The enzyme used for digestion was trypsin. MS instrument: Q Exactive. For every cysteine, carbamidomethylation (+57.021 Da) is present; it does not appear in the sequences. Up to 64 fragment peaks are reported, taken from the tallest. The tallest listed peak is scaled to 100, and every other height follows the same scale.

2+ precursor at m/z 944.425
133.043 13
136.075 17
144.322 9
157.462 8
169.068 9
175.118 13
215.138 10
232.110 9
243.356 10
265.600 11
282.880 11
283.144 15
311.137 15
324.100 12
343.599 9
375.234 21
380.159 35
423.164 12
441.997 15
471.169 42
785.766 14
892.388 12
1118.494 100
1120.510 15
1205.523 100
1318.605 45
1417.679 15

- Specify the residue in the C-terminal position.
  R, that is, arginine.

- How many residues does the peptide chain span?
  Peptide length = 16 residues.

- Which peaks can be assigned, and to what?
  y1 +R 175.12, y3 +IS 375.23, y8 892.39, y10 +PE 1118.49, y11 +S 1205.52, y12 +L 1318.61, y13 +V 1417.68, b2 +FY 311.14, b3 +C 471.17, a2 283.14, int. YC 324.10, immonium C(cam) 133.04, immonium Y 136.08

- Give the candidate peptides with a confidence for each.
  - FYCVLSPEASEDDISR 99%

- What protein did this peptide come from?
  Ubiquitin protein ligase E3 component n-recognin 4 (UBR4, A0A671TLH6), residues 909 to 924.

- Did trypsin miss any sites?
  The peptide contains none.